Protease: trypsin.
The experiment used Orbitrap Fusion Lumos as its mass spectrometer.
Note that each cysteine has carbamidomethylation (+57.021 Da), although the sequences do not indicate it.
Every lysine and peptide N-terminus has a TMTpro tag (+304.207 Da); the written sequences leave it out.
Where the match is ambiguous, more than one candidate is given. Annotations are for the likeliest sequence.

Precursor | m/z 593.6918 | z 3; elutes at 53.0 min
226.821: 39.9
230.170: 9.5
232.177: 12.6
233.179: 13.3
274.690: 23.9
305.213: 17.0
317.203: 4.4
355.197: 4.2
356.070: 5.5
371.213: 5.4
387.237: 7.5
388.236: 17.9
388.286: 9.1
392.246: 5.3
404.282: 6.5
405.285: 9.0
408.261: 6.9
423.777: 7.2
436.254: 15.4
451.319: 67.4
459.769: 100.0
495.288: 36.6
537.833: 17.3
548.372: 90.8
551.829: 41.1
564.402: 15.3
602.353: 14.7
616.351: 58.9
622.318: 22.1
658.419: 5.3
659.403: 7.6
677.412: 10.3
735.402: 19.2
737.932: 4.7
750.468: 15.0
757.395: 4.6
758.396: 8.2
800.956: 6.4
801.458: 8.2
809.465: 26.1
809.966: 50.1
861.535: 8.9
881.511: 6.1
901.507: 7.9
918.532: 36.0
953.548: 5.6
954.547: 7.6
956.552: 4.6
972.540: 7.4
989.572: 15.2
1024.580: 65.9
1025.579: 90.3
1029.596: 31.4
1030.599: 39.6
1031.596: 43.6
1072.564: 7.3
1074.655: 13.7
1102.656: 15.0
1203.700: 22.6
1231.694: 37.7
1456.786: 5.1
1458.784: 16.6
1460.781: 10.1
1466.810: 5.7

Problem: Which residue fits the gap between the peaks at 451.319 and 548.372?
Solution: Gap: 97.053 | Match: proline (P) | Residue mass: 97.053

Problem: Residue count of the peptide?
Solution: Residue count: 11.

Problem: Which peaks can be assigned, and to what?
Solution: 451.32 y1 +K, 548.37 y2 +P, 274.69 y2^2, 677.41 y3 +E, 861.54 y5 +AL, 918.53 b6, 459.77 b6^2, 989.57 b7 +A, 495.29 b7^2, 1102.66 b8 +L, 551.83 b8^2, 1231.69 b9 +E, 616.35 b9^2, 659.40 y3-H2O, 387.24 y4-NH3^2, 1029.60 y7-H2O, 658.42 b3-NH3, 901.51 b6-NH3, 972.54 b7-NH3, 1074.66 a8, 1203.70 a9, 305.21 whole tag, 1030.60 y7-H2O+i, 1031.60 y7-H2O+2i

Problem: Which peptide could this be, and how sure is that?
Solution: RTLGADALEPK
Match confidence: confident, 99%

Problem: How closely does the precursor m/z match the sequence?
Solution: We calculate m/z 593.6922, so the error is -0.7 ppm.

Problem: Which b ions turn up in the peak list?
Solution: b6, b7, b8 and b9.

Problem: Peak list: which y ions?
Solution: y1, y2, y3 and y5.

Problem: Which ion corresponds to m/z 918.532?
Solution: The ion observed at m/z 918.532 is b6. It represents the first 6 residues (RTLGAD), charge 1+.